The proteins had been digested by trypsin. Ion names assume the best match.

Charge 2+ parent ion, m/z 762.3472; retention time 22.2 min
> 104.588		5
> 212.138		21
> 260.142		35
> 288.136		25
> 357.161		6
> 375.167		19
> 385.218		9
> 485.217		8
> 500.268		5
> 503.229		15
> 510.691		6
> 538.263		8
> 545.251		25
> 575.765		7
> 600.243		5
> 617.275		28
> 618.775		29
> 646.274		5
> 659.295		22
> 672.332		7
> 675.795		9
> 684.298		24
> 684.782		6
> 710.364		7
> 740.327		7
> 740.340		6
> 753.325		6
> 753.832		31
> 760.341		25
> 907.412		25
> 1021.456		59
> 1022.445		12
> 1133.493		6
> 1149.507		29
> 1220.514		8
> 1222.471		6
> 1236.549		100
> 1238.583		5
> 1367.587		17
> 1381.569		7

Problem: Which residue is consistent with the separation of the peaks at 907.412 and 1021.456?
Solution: For a gap of 114.044, the match is asparagine (N), with residue mass 114.043.

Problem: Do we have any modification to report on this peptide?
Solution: Yes. To be listed: carbamidomethylation on the N-terminus and carbamidomethylation on C9.

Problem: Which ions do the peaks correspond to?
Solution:
ion	m/z
y10	1236.549
y8	1021.456
a2	260.142
precursor-NH3++	753.832
y9	1149.507
y10++	618.775
b5	617.275
y6	760.341
b2	288.136
y4	545.251
y7	907.412
y11++	684.298
y5	659.295
b3	375.167
y11	1367.587
b4	503.229
y3	385.218
b4-H2O	485.217
b3-H2O	357.161
b5-NH3	600.243

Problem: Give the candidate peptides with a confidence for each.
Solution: [+57.0215]-VMSQNFTNC[+57.0215]HTK
ID confidence: probable, 85%
Close rivals: n/a

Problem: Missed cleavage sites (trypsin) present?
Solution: No missed sites.

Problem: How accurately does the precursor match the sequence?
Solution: That is an error of +9.3 ppm, since the calculated m/z is 762.3401.

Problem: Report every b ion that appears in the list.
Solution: b2, b3, b4 and b5.

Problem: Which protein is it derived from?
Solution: Ras GTPase-activating protein-binding protein 1 (G3BP1, Q13283), residues 65 to 76.